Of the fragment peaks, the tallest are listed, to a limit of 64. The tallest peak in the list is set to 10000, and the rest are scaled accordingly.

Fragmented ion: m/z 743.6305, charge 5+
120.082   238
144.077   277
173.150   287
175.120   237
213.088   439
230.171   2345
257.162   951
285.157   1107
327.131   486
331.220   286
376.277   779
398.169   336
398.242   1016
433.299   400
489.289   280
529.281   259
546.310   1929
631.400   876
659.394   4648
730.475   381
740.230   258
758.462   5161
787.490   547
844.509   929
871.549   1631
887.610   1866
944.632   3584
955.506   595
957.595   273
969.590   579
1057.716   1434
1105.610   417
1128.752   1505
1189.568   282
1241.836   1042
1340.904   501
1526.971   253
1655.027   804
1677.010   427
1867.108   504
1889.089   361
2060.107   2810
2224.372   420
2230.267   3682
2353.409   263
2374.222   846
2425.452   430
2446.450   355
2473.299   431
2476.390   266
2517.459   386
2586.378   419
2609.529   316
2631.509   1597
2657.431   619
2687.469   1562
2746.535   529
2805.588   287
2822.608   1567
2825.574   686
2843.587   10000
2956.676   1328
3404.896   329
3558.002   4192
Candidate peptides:
#1 (+229.16)-TASGIVIPDNAAEK(+229.16)PDQGEVLAIGPGK(+229.16)K(+229.16) and a sodium ion in place of a proton (+21.982 Da), position not fixed by the fragments (90%)
Protein: Co-chaperonin GroES (groES, Q0KDR8); Measured neutral mass: 3713.116 Da
Ions assigned: 213.088 is PD internal; 230.171 is whole tag; 327.131 is PDN internal; 331.220 is b(1); 376.277 is y(1); 398.169 is PDNA internal; 489.289 is b(3); 546.310 is b(4); 631.400 is a(5); 659.394 is b(5); 740.230 is precursor-NH3^5; 758.462 is b(6); 871.549 is b(7); 887.610 is y(4); 944.632 is y(5); 1057.716 is y(6); 1128.752 is y(7); 1241.836 is y(8); 1340.904 is y(9); 1526.971 is y(11); 1655.027 is y(12); 1867.108 is y(14); 2060.107 is b(16); 2224.372 is y(15); 2374.222 is b(19); 2446.450 is y(17); 2473.299 is b(20); 2517.459 is y(18); 2586.378 is b(21); 2631.509 is y(19); 2657.431 is b(22); 2746.535 is y(20); 2825.574 is y(21)-H2O; 2843.587 is y(21); 2956.676 is y(22)

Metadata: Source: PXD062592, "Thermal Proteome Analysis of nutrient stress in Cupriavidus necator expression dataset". Taxonomy: Cupriavidus necator H16. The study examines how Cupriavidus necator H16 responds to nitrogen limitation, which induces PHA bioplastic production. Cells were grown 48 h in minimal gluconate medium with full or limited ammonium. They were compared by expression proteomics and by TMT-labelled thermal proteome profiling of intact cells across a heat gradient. Conditions of this sample: strain: H16; material: cells. Digestion protease: trypsin. Spectrometer: Q Exactive. Where isotope peaks gave a fragment's charge, it was converted to its singly charged m/z.